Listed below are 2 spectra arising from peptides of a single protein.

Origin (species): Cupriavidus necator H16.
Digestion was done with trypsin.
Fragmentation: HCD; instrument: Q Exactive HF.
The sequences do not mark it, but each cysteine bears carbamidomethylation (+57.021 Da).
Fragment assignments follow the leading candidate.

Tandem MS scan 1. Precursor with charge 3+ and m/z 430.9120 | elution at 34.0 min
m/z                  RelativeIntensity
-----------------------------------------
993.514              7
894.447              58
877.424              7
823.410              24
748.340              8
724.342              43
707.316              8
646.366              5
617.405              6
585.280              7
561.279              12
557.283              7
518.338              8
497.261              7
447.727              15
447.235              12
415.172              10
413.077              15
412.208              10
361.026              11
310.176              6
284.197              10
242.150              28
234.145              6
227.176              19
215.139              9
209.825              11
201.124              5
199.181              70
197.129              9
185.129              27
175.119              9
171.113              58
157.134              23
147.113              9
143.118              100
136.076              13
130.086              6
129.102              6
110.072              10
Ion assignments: 147.113 is y1 | 310.176 is y2 | 447.235 is y3 | 561.279 is y4 | 724.342 is y5 | 823.410 is y6 | 412.208 is y6^2 | 894.447 is y7 | 447.727 is y7^2 | 993.514 is y8 | 497.261 is y8^2 | 227.176 is b2 | 129.102 is y1-H2O | 130.086 is y1-NH3 | 707.316 is y5-NH3 | 877.424 is y7-NH3 | 199.181 is a2 | 143.118 is internal AV-CO | 157.134 is internal LA-CO | 171.113 is internal AV | 185.129 is internal LA | 242.150 is internal AVA | 284.197 is internal LAV | 415.172 is internal YNH | 110.072 is immonium H | 136.076 is immonium Y
Potential peptides: {"ILAVAVYNHYK": "near certain, 99%"}

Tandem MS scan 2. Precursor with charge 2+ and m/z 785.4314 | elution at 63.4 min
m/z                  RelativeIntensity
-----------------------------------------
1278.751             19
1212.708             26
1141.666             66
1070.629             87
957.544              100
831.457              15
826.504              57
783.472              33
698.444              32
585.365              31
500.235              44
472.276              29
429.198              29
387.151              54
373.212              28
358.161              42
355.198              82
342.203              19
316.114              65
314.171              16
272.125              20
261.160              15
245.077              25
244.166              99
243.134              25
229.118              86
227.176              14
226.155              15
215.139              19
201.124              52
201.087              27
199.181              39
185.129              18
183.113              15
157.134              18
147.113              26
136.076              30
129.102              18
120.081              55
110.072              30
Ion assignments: 147.113 is y1 | 244.166 is y2 | 373.212 is y3 | 472.276 is y4 | 585.365 is y5 | 698.444 is y6 | 826.504 is y7 | 957.544 is y8 | 1070.629 is y9 | 1141.666 is y10 | 1212.708 is y11 | 229.118 is b2 | 358.161 is b3 | 429.198 is b4 | 500.235 is b5 | 129.102 is y1-H2O | 226.155 is y2-H2O | 355.198 is y3-H2O | 201.124 is a2 | 157.134 is internal AL-CO | 185.129 is internal AL | 199.181 is internal IL-CO | 201.087 is internal EA | 227.176 is internal IL | 245.077 is internal DE | 272.125 is internal EAA | 316.114 is internal DEA | 342.203 is internal LVE | 387.151 is internal DEAA
Potential peptides: {"LDEAALMQILVEPK": "near certain, 99%"}

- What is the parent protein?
  ATP-dependent Clp protease ATP-binding subunit ClpX (clpX, Q0KBK3).

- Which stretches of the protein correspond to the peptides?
  ILAVAVYNHYK (90-100), LDEAALMQILVEPK (318-331).

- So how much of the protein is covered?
  They cover 25 of 425 residues (6%).